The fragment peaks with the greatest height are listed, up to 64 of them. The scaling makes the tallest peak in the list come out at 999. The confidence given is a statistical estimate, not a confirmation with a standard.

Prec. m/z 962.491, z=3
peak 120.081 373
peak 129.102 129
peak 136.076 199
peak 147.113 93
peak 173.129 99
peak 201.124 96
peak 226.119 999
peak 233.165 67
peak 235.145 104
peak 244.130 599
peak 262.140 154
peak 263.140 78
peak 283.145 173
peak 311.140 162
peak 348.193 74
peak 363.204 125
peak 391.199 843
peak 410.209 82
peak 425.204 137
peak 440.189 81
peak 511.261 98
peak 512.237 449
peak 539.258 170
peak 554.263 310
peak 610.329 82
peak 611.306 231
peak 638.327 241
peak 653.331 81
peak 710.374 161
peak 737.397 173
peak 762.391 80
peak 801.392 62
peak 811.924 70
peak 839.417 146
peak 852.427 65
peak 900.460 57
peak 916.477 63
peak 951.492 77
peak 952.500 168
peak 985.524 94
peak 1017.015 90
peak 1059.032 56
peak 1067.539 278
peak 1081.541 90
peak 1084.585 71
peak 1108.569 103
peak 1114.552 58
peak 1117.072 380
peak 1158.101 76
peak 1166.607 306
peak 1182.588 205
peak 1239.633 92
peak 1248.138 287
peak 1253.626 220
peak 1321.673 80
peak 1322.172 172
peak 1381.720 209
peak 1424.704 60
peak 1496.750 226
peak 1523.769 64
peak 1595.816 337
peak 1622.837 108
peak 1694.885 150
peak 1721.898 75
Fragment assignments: 244.13 -> y2-H2O+, 512.24 -> y4+, 1117.07 -> y20++, 120.08 -> Imm-F, 1595.82 -> y14+, 1166.61 -> y21++, 1248.14 -> y22++, 1067.54 -> y19++, 611.31 -> y5+, 1496.75 -> y13+, 1253.63 -> y11+, 1381.72 -> y12+, 1182.59 -> y10+, 136.08 -> Imm-Y, 283.15 -> internal-FY-CO, 1322.17 -> y23++ isotope, 952.50 -> y8+, 311.14 -> internal-FY, 710.37 -> y6+, 262.14 -> y2+, 1694.89 -> y15+, 839.42 -> y7+, 425.20 -> y3+, 129.10 -> y1-H2O+, 235.15 -> internal-YV-CO, 1108.57 -> y20-NH3++, 173.13 -> internal-VT-CO, 201.12 -> internal-VT, 147.11 -> y1+, 1239.63 -> y22-NH3++, 1017.02 -> y18++, 1081.54 -> y9+, 410.21 -> internal-FYV, 440.19 -> internal-TNSH, 1321.67 -> y23++, 263.14 -> internal-YV, 1158.10 -> y21-NH3++, 916.48 -> y16++, 1059.03 -> y19-NH3++
What it could be:
- (+42.01)-SLFYVVTNSHVVDKATELEVVSYDK isolated at M+1: 90%
Formula: C131H202N30O43
Bond coverage: 22 of 24
Neutral mass: 2884.451 Da (M+1 peak)

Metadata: The material is from Borreliella burgdorferi. Recorded for this sample: run type: fraction series; strain: B31-5A4; extract: total proteome, high pH reversed-phase fractionation; fraction: fraction 5.